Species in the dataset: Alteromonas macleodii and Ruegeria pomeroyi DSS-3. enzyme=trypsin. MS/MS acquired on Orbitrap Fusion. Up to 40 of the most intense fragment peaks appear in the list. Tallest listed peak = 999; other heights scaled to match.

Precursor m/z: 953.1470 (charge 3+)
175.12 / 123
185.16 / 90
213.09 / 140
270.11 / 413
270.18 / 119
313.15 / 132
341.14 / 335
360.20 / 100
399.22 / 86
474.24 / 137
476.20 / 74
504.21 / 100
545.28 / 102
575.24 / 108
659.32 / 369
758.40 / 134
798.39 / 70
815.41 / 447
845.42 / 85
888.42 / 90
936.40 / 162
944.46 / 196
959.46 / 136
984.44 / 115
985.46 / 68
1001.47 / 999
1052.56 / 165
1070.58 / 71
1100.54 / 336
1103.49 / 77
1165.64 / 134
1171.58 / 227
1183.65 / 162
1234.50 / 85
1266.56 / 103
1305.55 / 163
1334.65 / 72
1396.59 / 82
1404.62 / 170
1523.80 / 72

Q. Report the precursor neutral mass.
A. In daltons, 2856.419, from (m/z − 1.00728) × 3.

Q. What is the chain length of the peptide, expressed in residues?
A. 29 amino acid residues.

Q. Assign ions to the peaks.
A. 175.12 y1, 360.20 y3, 474.24 y4, 545.28 y5, 659.32 y6, 758.40 y7, 815.41 y8, 944.46 y9, 1001.47 y10, 1100.54 y11, 1171.58 y12, 1334.65 y13, 270.18 b3, 1070.58 b11, 1183.65 b12, 1523.80 b16, 798.39 y8-NH3, 984.44 y10-NH3, 1052.56 b11-H2O, 1165.64 b12-H2O, 185.16 a2, 213.09 internal PD, 270.11 internal PDG, 341.14 internal PDGA, 399.22 internal VGLE, 504.21 internal PDGAY, 575.24 internal PDGAYA

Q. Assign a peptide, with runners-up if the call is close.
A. LVGLETVDGSVLPDGAYAVGEGVNANGQR, 99%